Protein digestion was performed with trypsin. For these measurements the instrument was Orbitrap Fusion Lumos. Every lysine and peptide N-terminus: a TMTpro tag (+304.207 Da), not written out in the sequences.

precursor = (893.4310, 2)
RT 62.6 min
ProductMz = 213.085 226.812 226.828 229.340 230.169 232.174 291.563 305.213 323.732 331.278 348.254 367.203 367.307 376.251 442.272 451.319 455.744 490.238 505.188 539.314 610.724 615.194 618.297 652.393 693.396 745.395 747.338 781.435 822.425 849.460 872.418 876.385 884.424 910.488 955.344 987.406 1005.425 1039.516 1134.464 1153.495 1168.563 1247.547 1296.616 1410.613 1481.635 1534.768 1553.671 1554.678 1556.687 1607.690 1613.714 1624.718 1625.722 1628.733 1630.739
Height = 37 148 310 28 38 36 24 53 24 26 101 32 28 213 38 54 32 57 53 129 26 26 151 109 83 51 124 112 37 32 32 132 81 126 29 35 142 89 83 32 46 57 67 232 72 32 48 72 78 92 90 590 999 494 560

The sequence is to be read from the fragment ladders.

Precursor m/z 893.4310, charge 2+, neutral mass 1784.847 Da.

Start at 19.018 (water plus a proton) and follow the y series from the C-terminus:
y? 490.238: +471.220 = an unassigned stretch
y? 618.297: +128.059 = Q
y? 747.338: +129.041 = E
y? 876.385: +129.047 = E
y? 1005.425: +129.040 = E
y? 1134.464: +129.039 = E
y? 1247.547: +113.083 = L/I
y? 1410.613: +163.066 = Y
The whole peptide (MH+) lies 375.24 above the last y ion, matching A with the terminal +304.21

With a proton (1.007) as the starting point, the b ladder from the N-terminus reads:
b1 376.251: +375.244 = A with the terminal +304.21
b2 539.314: +163.063 = Y
b3 652.393: +113.079 = L/I
b4 781.435: +129.042 = E
b5 910.488: +129.053 = E
b6 1039.516: +129.028 = E
b7 1168.563: +129.047 = E
b8 1296.616: +128.053 = Q
From the final b ion to the full peptide (MH+, water subtracted): 471.23 = an unassigned stretch

What the steps support is AYLEEEEQ[gap 471.220]; they leave the rest open. Each L may be isoleucine.

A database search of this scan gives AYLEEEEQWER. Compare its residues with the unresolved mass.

The gap of 471.220 is WER, calculated 471.223.
The whole peptide comes to 1784.854 Da, against 1784.847 measured.

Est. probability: 99%
Peak labels: y3 (490.238); y4 (618.297); y5 (747.338); y6 (876.385); y7 (1005.425); y8 (1134.464); y9 (1247.547); y10 (1410.613); b1 (376.251); b2 (539.314); b3 (652.393); b4 (781.435); b5 (910.488); b6 (1039.516); b7 (1168.563); b8 (1296.616); y7-H2O (987.406); a1 (348.254); precursor-H2O++ (884.424); whole tag (305.213)